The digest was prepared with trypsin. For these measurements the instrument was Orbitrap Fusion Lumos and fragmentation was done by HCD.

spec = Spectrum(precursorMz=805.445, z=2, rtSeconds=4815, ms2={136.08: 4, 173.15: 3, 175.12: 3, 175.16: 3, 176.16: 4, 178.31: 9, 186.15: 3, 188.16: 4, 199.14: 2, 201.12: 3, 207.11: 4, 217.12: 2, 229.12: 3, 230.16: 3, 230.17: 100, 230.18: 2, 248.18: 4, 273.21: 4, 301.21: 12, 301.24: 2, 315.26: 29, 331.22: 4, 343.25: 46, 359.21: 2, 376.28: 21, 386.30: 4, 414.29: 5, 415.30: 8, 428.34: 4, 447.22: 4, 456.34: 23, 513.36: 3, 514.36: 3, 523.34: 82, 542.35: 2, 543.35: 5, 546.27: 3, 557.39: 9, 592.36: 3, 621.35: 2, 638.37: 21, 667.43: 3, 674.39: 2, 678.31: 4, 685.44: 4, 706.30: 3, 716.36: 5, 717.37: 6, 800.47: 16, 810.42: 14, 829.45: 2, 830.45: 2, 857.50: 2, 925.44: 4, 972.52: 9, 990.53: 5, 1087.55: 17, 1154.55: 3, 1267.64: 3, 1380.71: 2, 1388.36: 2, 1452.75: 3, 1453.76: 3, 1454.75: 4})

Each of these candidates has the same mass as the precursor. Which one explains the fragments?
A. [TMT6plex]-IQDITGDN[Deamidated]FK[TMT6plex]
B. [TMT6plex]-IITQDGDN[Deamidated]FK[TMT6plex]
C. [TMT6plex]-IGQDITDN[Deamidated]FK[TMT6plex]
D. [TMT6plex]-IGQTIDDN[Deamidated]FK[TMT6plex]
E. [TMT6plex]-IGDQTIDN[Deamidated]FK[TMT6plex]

Candidate B.

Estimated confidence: 99%
Peak identities: 230.17 (tag ion), 523.34 (y2), 343.25 (b1), 315.26 (a1), 456.34 (b2), 638.37 (y3), 376.28 (y1), 1087.55 (b8), 800.47 (b5), 810.42 (y5), 972.52 (b7), 557.39 (b3), 428.34 (a2), 685.44 (b4), 925.44 (y6), 1267.64 (y9), 1154.55 (y8), 667.43 (b4-18), 621.35 (y3-17), 857.50 (b6)